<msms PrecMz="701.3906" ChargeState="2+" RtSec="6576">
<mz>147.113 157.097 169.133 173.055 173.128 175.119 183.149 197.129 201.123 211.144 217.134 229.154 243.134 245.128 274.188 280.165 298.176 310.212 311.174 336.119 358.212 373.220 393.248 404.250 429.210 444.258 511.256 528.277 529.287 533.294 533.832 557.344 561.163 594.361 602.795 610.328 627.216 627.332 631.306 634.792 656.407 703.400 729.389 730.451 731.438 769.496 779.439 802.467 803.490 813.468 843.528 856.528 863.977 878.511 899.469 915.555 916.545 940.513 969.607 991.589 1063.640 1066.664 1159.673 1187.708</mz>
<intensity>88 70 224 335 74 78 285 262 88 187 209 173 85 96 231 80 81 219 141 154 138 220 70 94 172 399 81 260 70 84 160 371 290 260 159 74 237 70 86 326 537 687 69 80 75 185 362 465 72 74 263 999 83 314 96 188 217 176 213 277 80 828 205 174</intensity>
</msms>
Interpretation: (carb)-Q(deam)YPISLVLAPTR, 0.99
Error: +0.2 ppm
Matched intensity: 36%
Cleavages seen: 10 of 11
Residues the ladder does not order: P10-T11
Fragment ions: b1 173.06 | y1 175.12 | internal PIS-H2O 280.17 | internal PIS 298.18 | b2 336.12 | y3 373.22 | y4 444.26 | y10++ 533.83 | y5 557.34 | y6 656.41 | y7 769.50 | y8 856.53 | b8-H2O 940.51 | y9 969.61 | y10 1066.66

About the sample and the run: Species sampled: Homo sapiens. Recorded for this sample: strain: NB4; material: cells; medium: RPMI-1640; method: label-free nanoLC-MS/MS, Q Exactive, Top10 HCD. Enzyme used for proteolysis: trypsin. Precursors were fragmented using HCD.